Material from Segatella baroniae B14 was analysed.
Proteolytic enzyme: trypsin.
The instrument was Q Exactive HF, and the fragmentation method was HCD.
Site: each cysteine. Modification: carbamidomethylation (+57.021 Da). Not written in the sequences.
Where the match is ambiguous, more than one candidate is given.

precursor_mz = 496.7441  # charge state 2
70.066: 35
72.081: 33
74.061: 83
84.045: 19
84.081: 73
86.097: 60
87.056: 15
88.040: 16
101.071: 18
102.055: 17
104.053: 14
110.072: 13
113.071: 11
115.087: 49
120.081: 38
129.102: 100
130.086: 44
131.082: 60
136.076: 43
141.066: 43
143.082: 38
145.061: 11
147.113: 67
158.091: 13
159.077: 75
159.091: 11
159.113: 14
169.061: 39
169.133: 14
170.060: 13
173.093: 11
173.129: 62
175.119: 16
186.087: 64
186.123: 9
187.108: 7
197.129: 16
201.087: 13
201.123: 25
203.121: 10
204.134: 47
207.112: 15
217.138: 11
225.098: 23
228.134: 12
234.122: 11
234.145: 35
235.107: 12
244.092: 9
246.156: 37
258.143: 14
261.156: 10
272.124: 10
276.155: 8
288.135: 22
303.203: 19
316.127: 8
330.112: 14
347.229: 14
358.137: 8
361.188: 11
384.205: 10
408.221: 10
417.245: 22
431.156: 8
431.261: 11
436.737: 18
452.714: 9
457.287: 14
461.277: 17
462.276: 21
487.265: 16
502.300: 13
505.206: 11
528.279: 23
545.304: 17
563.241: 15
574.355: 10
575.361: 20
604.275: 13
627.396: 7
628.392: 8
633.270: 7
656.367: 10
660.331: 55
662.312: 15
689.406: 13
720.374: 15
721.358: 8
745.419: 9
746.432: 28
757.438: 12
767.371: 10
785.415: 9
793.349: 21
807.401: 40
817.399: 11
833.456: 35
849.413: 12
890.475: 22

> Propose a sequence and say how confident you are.
ANFDQNVGK
Estimated confidence: almost certain, 99%

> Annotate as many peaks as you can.
V immonium 72.081, Q-NH3 immonium 84.045, K-NH3 immonium 84.081, N immonium 87.056, D immonium 88.040, Q immonium 101.071, F immonium 120.081, y(1)-H2O 129.102, y(1)-NH3 130.086, y(1) 147.113, a(2) 158.091, b(2)-NH3 169.061, b(2) 186.087, y(2)-H2O 186.123, y(2)-NH3 187.108, y(2) 204.134, y(3) 303.203, b(3)-NH3 316.127, int. DQN 358.137, y(4) 417.245, b(4)-NH3 431.156, y(8)-NH3^2+ 452.714, int. NFDQ 505.206, y(5)-NH3 528.279, y(5) 545.304, y(6) 660.331, y(7) 807.401